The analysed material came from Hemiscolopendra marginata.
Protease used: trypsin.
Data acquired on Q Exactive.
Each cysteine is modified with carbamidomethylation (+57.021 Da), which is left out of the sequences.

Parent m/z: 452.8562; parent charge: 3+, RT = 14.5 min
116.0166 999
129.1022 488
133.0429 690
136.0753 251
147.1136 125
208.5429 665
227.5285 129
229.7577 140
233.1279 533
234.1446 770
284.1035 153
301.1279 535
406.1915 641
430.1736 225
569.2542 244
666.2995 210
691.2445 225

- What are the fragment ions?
  m/z 147.1136: y1
m/z 234.1446: y2
m/z 406.1915: y4
m/z 569.2542: y5
m/z 666.2995: y6
m/z 301.1279: b2
m/z 430.1736: b3
m/z 691.2445: b5
m/z 129.1022: y1-H2O
m/z 133.0429: immonium C(cam)
m/z 136.0753: immonium Y

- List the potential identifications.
  YHETCPYGDSK
Match probability: 0.99

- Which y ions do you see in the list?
  y1, y2, y4, y5 and y6.

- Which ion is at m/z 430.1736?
  For m/z 430.1736, the assignment is b3: the first 3 residues (YHE), charge 1+.